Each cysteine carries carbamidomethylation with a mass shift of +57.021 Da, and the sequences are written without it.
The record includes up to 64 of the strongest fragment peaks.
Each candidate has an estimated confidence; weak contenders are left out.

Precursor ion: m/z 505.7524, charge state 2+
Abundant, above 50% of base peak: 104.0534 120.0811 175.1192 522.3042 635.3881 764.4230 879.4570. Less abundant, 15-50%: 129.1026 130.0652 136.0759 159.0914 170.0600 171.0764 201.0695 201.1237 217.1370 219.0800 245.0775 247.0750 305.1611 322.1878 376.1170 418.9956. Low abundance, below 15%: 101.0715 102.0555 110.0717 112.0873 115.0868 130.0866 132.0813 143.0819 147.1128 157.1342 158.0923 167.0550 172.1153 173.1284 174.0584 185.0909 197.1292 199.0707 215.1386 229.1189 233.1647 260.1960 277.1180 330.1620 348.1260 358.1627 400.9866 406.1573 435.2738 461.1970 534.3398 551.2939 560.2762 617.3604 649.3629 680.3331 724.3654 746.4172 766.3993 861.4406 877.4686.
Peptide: MDELSIFR
Chance of being right: 0.99
Molecular formula: C44H71N11O14S
Monoisotopic mass: 1009.4903 Da
Precursor error: -0.0 ppm
Explained intensity: 56%
Cleavages seen: 7 of 7
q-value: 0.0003
Neutral mass: 1009.490 Da
Stretches of unproven order: none
Peak assignments:
102.0555: immonium E
104.0534: immonium M
112.0873: immonium R-NH3
120.0811: immonium F
158.0923: y1-NH3
173.1284: int. LS-CO
175.1192: y1
201.1237: int. LS
219.0800: a2
245.0775: int. DE
247.0750: b2
305.1611: y2-NH3
322.1878: y2
348.1260: a3
358.1627: int. DEL
376.1170: b3
435.2738: y3
522.3042: y4
635.3881: y5
746.4172: y6-H2O
861.4406: y7-H2O
879.4570: y7

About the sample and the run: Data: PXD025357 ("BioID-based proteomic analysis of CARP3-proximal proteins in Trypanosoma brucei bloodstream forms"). Sample origin: Trypanosoma brucei. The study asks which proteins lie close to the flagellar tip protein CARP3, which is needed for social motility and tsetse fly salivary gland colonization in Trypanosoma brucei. Enzymatic digestion was performed using trypsin. Mass spectrometer: Q Exactive. Note that fragments of known charge are reported as if singly charged.